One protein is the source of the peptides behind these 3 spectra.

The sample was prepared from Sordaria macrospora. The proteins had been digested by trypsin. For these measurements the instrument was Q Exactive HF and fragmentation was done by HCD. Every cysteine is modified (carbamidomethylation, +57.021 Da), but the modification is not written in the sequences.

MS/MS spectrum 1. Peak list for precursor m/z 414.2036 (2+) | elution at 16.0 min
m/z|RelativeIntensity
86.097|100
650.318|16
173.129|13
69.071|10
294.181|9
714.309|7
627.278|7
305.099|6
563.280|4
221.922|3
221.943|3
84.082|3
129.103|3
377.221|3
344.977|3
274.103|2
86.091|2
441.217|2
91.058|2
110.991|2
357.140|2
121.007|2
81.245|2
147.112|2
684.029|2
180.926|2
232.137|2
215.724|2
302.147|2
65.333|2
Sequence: ISGEM(ox)FK
Assignment confidence: 0.99
Annotation:
| m/z | ion |
|---|---|
| 86.097 | L/I immonium |
| 173.129 | a2 |
| 294.181 | y2 |
| 714.309 | y6 |
| 627.278 | y5 |
| 563.280 | y5-64 |
| 84.082 | K-17 immonium |
| 129.103 | y1-18 |
| 274.103 | SGE internal |
| 441.217 | y3 |
| 147.112 | y1 |

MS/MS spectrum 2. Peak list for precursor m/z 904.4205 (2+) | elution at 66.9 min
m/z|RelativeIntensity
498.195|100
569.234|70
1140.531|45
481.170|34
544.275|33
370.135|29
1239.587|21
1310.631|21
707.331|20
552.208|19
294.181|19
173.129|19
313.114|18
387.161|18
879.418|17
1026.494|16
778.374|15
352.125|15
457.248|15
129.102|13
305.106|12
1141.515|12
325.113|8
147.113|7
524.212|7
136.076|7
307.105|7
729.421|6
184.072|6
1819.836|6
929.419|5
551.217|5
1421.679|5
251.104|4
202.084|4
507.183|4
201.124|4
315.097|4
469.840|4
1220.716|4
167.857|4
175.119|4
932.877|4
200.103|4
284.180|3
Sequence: (pyro)-QGSNQAVNFTAYSYFK
Assignment confidence: 0.99
Annotation:
| m/z | ion |
|---|---|
| 498.195 | b5 |
| 569.234 | b6 |
| 1140.531 | y9 |
| 481.170 | b5-17 |
| 544.275 | y4 |
| 370.135 | b4 |
| 1239.587 | y10 |
| 1310.631 | y11 |
| 707.331 | y5 |
| 552.208 | b6-17 |
| 294.181 | y2 |
| 387.161 | GSNQ internal |
| 879.418 | y7 |
| 1026.494 | y8 |
| 778.374 | y6 |
| 352.125 | b4-18 |
| 457.248 | y3 |
| 129.102 | y1-18 |
| 147.113 | y1 |
| 136.076 | Y immonium |
| 184.072 | SN-18 internal |
| 929.419 | b9 |
| 551.217 | b6-18 |
| 1421.679 | y12-17 |
| 251.104 | YS internal |
| 202.084 | SN internal |
| 200.103 | QA internal |

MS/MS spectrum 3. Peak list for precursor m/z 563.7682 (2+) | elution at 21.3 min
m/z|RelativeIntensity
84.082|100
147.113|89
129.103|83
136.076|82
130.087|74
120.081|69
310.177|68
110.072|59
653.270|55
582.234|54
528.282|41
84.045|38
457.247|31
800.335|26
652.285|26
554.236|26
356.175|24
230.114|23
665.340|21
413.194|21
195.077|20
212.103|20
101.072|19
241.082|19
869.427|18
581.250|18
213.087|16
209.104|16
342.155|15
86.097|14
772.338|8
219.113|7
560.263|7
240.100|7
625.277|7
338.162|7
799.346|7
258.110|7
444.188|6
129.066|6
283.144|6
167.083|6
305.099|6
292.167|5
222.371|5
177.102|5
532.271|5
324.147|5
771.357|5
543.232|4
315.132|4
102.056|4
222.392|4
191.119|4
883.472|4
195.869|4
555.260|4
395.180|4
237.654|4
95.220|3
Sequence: QEGFHAFYK
Assignment confidence: 0.99
Annotation:
| m/z | ion |
|---|---|
| 84.082 | K-17 immonium |
| 147.113 | y1 |
| 129.103 | y1-18 |
| 136.076 | Y immonium |
| 130.087 | y1-17 |
| 120.081 | F immonium |
| 310.177 | y2 |
| 110.072 | H immonium |
| 653.270 | b6-17 |
| 582.234 | b5-17 |
| 528.282 | y4 |
| 84.045 | E-18 immonium |
| 457.247 | y3 |
| 800.335 | b7-17 |
| 652.285 | b6-18 |
| 356.175 | FHA internal |
| 230.114 | a2 |
| 665.340 | y5 |
| 413.194 | GFHA internal |
| 101.072 | a1 |
| 241.082 | b2-17 |
| 869.427 | y7 |
| 581.250 | b5-18 |
| 209.104 | HA internal |
| 342.155 | GFH internal |
| 219.113 | AF internal |
| 240.100 | b2-18 |
| 799.346 | b7-18 |
| 258.110 | b2 |
| 444.188 | b4-18 |
| 292.167 | y2-18 |
| 315.132 | b3 |
| 102.056 | E immonium |
| 191.119 | AF-28 internal |
| 555.260 | precursor-17^2 |

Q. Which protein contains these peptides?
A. Succinate-fumarate transporter (SMACR_08829, A0A8S8ZHU6).

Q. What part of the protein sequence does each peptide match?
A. QGSNQAVNFTAYSYFK (189-204), ISGEMFK (267-273), QEGFHAFYK (274-282).

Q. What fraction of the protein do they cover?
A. 10% of the protein: 32 of 324 residues.